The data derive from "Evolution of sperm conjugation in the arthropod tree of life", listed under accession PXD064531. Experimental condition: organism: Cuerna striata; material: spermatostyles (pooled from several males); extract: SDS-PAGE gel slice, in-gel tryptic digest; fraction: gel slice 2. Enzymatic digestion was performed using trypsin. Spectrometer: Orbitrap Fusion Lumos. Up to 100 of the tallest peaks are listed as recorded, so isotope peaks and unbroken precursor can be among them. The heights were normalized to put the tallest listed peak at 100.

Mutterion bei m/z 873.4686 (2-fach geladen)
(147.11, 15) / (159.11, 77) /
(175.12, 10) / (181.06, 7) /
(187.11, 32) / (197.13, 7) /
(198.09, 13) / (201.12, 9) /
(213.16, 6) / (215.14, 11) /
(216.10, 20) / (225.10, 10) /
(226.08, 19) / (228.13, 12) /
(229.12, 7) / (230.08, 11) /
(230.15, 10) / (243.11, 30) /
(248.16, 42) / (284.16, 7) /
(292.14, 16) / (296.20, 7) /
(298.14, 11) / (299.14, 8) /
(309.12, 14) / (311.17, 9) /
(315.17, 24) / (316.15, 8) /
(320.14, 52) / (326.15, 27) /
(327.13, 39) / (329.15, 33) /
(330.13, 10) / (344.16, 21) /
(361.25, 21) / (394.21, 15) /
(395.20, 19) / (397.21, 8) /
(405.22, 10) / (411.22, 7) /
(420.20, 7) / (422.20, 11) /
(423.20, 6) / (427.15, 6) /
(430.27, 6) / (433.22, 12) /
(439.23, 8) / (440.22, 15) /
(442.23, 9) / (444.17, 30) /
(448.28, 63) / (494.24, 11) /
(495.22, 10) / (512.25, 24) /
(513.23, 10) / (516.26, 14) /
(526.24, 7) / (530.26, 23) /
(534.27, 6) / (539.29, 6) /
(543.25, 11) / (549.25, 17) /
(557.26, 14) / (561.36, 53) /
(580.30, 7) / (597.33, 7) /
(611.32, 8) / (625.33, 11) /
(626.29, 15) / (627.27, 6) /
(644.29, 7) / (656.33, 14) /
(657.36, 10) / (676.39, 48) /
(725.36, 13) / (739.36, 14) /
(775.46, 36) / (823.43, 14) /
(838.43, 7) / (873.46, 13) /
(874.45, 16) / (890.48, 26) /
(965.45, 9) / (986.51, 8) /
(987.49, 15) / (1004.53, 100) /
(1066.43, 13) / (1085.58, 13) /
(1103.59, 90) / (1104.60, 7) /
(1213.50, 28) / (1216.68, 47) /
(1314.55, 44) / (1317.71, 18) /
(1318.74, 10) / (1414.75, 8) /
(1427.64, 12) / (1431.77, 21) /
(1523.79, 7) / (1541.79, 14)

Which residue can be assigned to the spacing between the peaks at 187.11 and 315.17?
Subtraction gives 128.06, which matches the residue mass of glutamine (Q) (128.06).

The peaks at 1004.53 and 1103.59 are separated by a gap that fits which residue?
Spacing 99.06 -> valine (V), residue mass 99.07.

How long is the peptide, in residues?
Peptide length = 16 residues.

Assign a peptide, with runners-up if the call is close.
SVQNTLVNDVDLSLTK
Match confidence: 99%

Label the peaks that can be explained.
{"147.11": "y1", "159.11": "a2", "187.11": "b2", "197.13": "int. TL-H2O", "198.09": "int. NT-H2O", "201.12": "int. LS", "213.16": "int. LV", "215.14": "int. TL", "216.10": "int. NT", "228.13": "int. VQ", "229.12": "int. DL", "230.08": "int. ND", "230.15": "y2-H2O", "243.11": "int. QN", "248.16": "y2", "298.14": "b3-NH3", "315.17": "b3", "316.15": "int. DLS", "326.15": "int. QNT-H2O", "329.15": "int. VND", "330.13": "int. DVD", "344.16": "int. QNT", "361.25": "y3", "430.27": "y4-H2O", "442.23": "int. LVND", "444.17": "int. NDVD", "448.28": "y4", "512.25": "b5-H2O", "513.23": "b5-NH3", "530.26": "b5", "561.36": "y5", "625.33": "b6-H2O", "676.39": "y6", "775.46": "y7", "890.48": "y8", "986.51": "y9-H2O", "987.49": "y9-NH3", "1004.53": "y9", "1085.58": "y10-H2O", "1103.59": "y10", "1104.60": "y10 M+1", "1216.68": "y11", "1414.75": "y13-NH3", "1431.77": "y13"}

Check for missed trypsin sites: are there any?
None present.

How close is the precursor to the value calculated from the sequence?
theoretical_mz=873.4676; error=+1.1 ppm.